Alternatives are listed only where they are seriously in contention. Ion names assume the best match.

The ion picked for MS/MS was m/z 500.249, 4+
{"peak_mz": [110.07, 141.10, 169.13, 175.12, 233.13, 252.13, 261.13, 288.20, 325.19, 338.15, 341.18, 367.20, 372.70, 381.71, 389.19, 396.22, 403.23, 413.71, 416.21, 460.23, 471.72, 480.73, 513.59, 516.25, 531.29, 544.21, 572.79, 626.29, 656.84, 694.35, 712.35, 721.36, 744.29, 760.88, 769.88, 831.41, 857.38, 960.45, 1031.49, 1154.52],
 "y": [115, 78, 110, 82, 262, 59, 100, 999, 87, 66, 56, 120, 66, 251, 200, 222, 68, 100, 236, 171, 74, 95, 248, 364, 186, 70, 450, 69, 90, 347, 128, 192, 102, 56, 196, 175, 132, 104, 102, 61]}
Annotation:
175.12  y1 +R
288.20  y2 +L
403.23  y3 +D
531.29  y4 +Q
694.35  y5 +Y
831.41  y6 +H
416.21  y6^2+
960.45  y7 +E
480.73  y7^2+
1031.49  y8 +A
516.25  y8^2+
572.79  y9^2+ +L
656.84  y11^2+ +S[Dehydrated]V
721.36  y12^2+ +E
769.88  y13^2+ +P
513.59  y13^3+
261.13  b2 +M[Oxidation]L
389.19  b3 +Q
460.23  b4 +A
471.72  y7-H2O^2+
712.35  y12-H2O^2+
760.88  y13-H2O^2+
325.19  b3-CH4SO
396.22  b4-CH4SO
233.13  a2
338.15  int(AEH)
544.21  int(HYQD)
110.07  imm(H)
Call: M[Oxidation]LQAPES[Dehydrated]VLAEHYQDLR
Est. probability: 0.85
Elemental formula: C87H136N24O28S; Intensity explained: 82%; Bond coverage: 14 of 16; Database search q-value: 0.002; Source protein: Nucleoside diphosphate kinase, mitochondrial (NME4, O00746); Species: Homo sapiens; Observed mass: 1996.967 Da; Residues whose order the peaks leave open: M1-L2, S7-V8

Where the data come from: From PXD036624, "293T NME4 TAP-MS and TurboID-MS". Biological source: Homo sapiens. Recorded for this sample: strain: HEK293T; material: cells; treatment: bait: NME4. The enzyme used for digestion was trypsin. Fragmentation by HCD; spectra measured on Q Exactive HF.